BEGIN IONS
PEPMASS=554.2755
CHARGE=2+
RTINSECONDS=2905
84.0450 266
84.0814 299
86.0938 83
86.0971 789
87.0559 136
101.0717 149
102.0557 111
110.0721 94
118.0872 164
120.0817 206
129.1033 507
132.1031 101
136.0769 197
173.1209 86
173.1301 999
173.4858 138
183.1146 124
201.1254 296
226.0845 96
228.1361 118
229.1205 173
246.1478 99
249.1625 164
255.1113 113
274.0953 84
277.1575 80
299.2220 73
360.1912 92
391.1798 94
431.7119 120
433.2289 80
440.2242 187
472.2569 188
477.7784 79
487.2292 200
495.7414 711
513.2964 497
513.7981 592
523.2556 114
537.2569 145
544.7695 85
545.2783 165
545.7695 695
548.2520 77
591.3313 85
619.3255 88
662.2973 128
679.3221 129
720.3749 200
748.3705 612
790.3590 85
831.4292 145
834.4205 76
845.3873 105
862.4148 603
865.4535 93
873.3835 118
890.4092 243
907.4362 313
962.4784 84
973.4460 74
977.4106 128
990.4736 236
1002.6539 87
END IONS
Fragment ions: {"y1+ +V": 118.0872, "y2+ +Q": 246.1478, "y3+ +N": 360.1912, "y7+": 907.4362, "b2+ +SL": 201.1254, "b4+ +DR": 472.2569, "b5+ +F": 619.3255, "b6+ +E": 748.3705, "b7+ +N": 862.4148, "b7++": 431.7119, "b8+ +Q": 990.4736, "b8++": 495.7414, "y2-H2O+": 228.1361, "y2-NH3+": 229.1205, "y7-NH3+": 890.4092, "b2-H2O+": 183.1146, "b7-NH3+": 845.3873, "b8-NH3+": 973.4460, "b8-NH3++": 487.2292, "a2+": 173.1301, "a5+": 591.3313, "a6+": 720.3749, "a7+": 834.4205, "a8+": 962.4784, "precursor-H2O++": 545.2783, "precursor-NH3++": 545.7695, "internal DRFE": 548.2520, "immonium E-H2O": 84.0450, "immonium L/I": 86.0971, "immonium N": 87.0559, "immonium Q": 101.0717, "immonium E": 102.0557, "immonium F": 120.0817}
Sequence: SLDRFENQV
Posterior probability: 99%
PTMs: none | Elemental formula: C47H74N14O17 | Explained intensity: 64% | Cleavages seen: 6 of 8 | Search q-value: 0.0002 | Organism: Homo sapiens | Measured neutral mass: 1106.536 Da

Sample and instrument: Species sampled: Homo sapiens. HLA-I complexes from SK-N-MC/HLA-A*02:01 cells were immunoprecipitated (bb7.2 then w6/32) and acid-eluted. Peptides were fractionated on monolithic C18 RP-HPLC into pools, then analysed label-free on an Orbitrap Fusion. Proteolytic digestion was not part of the sample preparation. Setup: Orbitrap Fusion, HCD.